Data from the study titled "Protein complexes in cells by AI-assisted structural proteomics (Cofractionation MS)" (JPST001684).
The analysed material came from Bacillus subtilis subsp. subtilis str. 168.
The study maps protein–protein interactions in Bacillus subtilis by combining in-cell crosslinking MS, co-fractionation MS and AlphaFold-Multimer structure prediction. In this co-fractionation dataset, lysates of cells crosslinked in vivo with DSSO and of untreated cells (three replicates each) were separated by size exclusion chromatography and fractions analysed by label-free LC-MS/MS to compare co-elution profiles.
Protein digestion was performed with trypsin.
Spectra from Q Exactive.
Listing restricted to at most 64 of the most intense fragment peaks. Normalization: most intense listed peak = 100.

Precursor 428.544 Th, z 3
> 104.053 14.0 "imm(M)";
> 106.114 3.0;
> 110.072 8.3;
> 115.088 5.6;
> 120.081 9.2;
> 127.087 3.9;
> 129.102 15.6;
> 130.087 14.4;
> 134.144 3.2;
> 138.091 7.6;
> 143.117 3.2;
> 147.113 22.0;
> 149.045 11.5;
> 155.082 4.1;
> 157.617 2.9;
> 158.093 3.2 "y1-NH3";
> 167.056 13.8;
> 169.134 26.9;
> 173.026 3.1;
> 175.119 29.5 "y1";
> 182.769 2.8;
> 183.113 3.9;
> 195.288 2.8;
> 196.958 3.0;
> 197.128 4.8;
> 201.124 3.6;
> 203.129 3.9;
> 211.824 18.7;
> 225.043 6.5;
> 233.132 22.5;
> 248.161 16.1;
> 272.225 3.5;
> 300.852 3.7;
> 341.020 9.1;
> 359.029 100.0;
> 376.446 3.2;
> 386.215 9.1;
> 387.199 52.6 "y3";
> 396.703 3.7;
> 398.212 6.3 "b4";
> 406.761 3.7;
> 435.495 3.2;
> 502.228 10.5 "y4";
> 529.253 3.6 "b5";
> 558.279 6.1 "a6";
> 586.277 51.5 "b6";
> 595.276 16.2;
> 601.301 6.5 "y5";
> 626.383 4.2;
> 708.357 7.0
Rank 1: RPGSMGPVDPN(+0.98)R (0.98)
Modifications: deamidation on N11; Theoretical neutral mass: 1282.6088 Da; Backbone bonds with an ion: 7 of 11; Protein's organism: Bacillus subtilis; Precursor neutral mass: 1282.610 Da